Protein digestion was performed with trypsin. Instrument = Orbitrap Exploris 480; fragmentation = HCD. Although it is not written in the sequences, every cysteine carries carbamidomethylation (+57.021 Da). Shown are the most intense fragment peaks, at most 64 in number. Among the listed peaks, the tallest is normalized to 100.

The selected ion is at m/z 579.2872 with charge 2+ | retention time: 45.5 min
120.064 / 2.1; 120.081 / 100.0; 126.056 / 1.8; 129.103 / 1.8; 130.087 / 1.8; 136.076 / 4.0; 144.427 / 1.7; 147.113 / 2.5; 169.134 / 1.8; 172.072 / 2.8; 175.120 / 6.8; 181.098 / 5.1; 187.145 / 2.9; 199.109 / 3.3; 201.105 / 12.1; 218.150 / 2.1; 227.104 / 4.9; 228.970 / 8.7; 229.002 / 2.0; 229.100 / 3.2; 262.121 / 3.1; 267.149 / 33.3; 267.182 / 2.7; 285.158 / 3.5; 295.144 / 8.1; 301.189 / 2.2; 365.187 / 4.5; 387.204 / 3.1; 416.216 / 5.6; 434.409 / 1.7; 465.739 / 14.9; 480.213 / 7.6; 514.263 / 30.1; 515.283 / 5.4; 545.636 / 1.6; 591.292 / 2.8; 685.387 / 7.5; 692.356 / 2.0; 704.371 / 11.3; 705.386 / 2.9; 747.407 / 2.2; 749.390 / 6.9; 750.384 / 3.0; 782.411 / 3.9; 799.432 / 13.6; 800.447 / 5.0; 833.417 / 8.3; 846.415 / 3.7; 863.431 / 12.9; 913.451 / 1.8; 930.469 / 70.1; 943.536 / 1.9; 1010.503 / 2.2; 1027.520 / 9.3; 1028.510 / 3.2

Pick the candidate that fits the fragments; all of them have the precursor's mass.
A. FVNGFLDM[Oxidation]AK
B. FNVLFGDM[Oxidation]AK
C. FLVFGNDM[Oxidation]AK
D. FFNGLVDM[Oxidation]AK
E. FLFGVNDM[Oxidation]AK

D fits best.

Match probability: 0.99
Peak labels:
120.081	imm. F
129.103	y_1-H2O
130.087	y_1-NH3
147.113	y_1
218.150	y_2
267.149	a_2
285.158	int(NGL)
295.144	b_2
301.189	y_3-CH4SO
365.187	y_3
416.216	y_4-CH4SO
480.213	y_4
515.283	y_5-CH4SO
685.387	y_7-CH4SO
749.390	y_7
799.432	y_8-CH4SO
863.431	y_8
1010.503	y_9
Likely also present: MPPELETWR, charge 2, m/z 579.78; its peaks: y_1 175.120, b_2 229.100, y_4 591.292, y_5 704.371, y_6 833.417, y_7 930.469, y_8 1027.520